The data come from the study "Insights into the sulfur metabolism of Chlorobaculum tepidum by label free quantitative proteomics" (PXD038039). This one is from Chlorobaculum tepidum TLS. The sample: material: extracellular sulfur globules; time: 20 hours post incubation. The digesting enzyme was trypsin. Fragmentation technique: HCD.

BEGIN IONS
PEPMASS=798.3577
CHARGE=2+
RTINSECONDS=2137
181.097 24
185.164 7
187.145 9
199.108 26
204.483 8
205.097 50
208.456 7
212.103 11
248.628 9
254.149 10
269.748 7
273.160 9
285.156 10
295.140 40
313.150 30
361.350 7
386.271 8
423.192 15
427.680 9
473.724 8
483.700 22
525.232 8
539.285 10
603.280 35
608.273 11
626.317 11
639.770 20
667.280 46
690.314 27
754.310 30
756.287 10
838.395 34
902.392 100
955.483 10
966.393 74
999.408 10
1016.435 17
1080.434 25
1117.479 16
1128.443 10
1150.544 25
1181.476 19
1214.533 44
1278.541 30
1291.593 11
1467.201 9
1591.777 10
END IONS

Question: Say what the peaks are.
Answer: 205.097 = b(2); 295.140 = internal PTN-H2O; 313.150 = internal PTN; 423.192 = y(3); 483.700 = y(8) 2+; 525.232 = internal PTNPD; 603.280 = y(5)-CH4SO; 639.770 = y(11) 2+; 667.280 = y(5); 690.314 = y(6)-CH4SO; 754.310 = y(6); 902.392 = y(8)-CH4SO; 966.393 = y(8); 1016.435 = y(9)-CH4SO; 1080.434 = y(9); 1117.479 = y(10)-CH4SO; 1181.476 = y(10); 1214.533 = y(11)-CH4SO; 1278.541 = y(11)

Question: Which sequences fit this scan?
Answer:
1) GFLPTNPDSPM(ox)M(ox)EK 0.99